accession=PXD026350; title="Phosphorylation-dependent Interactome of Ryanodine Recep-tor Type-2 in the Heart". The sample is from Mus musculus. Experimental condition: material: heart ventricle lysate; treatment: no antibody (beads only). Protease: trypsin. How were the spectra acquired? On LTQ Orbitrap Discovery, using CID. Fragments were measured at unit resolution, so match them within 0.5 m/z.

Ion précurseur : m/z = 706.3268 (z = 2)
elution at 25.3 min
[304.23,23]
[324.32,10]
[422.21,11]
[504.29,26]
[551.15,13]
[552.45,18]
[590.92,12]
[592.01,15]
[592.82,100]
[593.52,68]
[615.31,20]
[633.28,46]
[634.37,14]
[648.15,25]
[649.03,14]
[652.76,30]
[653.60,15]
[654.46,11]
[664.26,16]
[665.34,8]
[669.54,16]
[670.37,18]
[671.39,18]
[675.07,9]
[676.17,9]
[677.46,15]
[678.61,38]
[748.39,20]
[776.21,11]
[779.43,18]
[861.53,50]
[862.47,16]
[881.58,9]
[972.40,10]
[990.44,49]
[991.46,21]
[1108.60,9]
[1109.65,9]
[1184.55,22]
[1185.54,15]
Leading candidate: VQH(cam)ELDEAEER, fair
Peak annotations: y(9) 2+ 592.82, y(7) 861.53, y(8) 990.44, y(5) 633.28, y(4) 504.29, y(2) 304.23, y(9) 1184.55, y(8) isotope 991.46, y(6) 748.39, y(5)-H2O 615.31, b(6) 779.43, b(5) 664.26, y(7) isotope 862.47, y(9) isotope 1185.54, y(5) isotope 634.37, b(3) 422.21, b(9) 1108.60, b(5) isotope 665.34